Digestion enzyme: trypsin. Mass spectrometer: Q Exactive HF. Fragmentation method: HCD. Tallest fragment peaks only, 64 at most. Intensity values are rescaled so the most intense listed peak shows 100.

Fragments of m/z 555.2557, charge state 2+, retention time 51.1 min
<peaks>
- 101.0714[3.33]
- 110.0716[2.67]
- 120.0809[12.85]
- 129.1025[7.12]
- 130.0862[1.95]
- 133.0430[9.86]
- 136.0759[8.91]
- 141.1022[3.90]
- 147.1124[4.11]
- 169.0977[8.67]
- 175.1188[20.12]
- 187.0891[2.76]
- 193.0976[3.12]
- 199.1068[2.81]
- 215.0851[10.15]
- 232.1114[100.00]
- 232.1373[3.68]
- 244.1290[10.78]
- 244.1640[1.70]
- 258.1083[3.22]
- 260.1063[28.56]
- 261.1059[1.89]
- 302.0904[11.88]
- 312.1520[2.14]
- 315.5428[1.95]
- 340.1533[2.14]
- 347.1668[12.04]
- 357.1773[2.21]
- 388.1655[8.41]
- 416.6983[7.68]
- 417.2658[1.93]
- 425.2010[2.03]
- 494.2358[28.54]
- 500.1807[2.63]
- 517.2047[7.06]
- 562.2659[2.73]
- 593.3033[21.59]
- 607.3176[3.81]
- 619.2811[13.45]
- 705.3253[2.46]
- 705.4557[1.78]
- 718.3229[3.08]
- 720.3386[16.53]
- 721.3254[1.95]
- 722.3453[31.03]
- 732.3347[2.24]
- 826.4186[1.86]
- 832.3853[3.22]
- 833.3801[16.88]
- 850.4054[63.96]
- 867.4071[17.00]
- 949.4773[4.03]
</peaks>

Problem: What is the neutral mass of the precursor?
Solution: 1108.497 Da, where the mass equals 2 times (m/z − 1.00728).

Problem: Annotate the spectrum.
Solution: 232.11 [a(2)], 850.41 [y(7)], 722.35 [y(6)], 260.11 [b(2)], 494.24 [y(4)], 593.30 [y(5)], 175.12 [y(1)], 833.38 [y(7)-NH3], 120.08 [imm(F)], 347.17 [y(3)], 133.04 [a(1)], 388.17 [b(3)], 416.70 [y(7)-H2O^2], 517.20 [b(4)], 949.48 [y(8)], 101.07 [imm(Q)], 258.11 [int(QE)], 500.18 [b(4)-NH3], 705.33 [y(6)-NH3], 357.18 [int(VQE)]

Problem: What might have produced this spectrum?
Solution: C[+57.0215]VQEVFGDR
ID confidence: very strong, 99%
Other possibilities: none